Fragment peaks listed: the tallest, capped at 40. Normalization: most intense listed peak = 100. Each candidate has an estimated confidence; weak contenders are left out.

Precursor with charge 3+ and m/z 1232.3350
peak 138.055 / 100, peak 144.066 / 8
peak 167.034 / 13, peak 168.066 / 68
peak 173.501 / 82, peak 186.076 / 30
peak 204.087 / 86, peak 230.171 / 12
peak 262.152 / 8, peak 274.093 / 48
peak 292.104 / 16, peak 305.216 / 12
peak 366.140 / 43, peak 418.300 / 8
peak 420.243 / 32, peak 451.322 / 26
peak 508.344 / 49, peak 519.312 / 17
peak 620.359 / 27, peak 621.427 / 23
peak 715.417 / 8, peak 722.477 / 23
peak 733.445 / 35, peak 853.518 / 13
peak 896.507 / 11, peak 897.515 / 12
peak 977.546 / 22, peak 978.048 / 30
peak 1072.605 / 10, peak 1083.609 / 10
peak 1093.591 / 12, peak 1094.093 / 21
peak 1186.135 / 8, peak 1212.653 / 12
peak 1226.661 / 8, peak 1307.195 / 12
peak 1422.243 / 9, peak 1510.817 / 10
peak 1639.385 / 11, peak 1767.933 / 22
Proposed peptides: {"(tmtpro)-DVTLPLEAERPLVTDMTPSLETEMTLGK(tmtpro)": "99%"}
Formula: C149[13C]14H274N34[15N]4O53S2
Calculated monoisotopic mass: 3693.9706 Da
From protein: Microtubule-associated protein 4 (Map4, P27546)
Location: 431-458
Protein's organism: Mus musculus
Measured neutral mass: 3693.983 Da
Marked peaks: y2 (508.344), b4 (733.445), b1 (420.243), b15++ 13C (978.048), b3 (620.359), y1 (451.322), y3 (621.427), y4 (722.477), b15++ (977.546), b17++ 13C (1094.093), b2 (519.312), y5 (853.518), y8 (1212.653), whole tag (305.216), b17++ (1093.591), y7 (1083.609), prec-NH3+++ (1226.661)

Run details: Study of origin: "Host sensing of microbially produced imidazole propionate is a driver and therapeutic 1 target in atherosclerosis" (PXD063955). The analysed material came from Mus musculus. Proteins were cut into peptides with trypsin. How were the spectra acquired? On Orbitrap Fusion, using HCD.